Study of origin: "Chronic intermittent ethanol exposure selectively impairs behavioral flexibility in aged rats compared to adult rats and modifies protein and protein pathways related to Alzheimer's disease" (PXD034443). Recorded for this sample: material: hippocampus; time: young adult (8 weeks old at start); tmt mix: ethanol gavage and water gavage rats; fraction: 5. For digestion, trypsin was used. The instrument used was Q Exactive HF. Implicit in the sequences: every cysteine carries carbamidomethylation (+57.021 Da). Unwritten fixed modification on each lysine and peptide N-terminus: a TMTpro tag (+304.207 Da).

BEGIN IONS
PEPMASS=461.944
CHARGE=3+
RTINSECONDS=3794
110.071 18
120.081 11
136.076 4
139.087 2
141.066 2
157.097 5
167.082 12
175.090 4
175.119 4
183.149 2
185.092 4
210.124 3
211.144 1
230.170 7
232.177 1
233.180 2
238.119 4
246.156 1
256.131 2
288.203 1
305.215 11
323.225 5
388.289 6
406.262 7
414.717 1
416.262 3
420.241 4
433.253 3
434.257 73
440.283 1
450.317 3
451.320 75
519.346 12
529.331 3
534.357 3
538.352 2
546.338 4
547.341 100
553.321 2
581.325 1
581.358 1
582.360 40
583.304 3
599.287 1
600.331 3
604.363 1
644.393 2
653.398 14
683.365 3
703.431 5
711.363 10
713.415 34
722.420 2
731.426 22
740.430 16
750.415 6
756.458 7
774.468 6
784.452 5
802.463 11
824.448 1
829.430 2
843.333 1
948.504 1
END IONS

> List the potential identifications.
ELPSAMK
Conf.: confident, 99%
Lower-ranked matches: -

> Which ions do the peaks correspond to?
y(1)+ 451.32, y(2)+ 582.36, y(3)+ 653.40, y(4)+ 740.43, b(1)+ 434.26, b(2)+ 547.34, b(3)+ 644.39, b(4)+ 731.43, b(5)+ 802.46, y(4)-H2O+ 722.42, b(2)-H2O+ 529.33, b(4)-H2O+ 713.42, b(5)-H2O+ 784.45, a(1)+ 406.26, a(2)+ 519.35, a(4)+ 703.43, a(5)+ 774.47, int. PS-CO 157.10, int. PS-H2O 167.08, int. LP-CO 183.15, int. PS 185.09, int. LP 211.14, int. PSA-H2O 238.12, int. PSA 256.13, whole tag 305.22

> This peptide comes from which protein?
Annexin A2 (Anxa2, Q07936), residues 82 to 88 (other genes whose proteins hold it: 1).

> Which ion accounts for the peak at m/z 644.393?
m/z 644.393: b(3)+, the first 3 residues (ELP), charge 1+.

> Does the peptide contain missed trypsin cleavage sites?
No, none.

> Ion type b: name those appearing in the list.
b1, b2, b3, b4 and b5.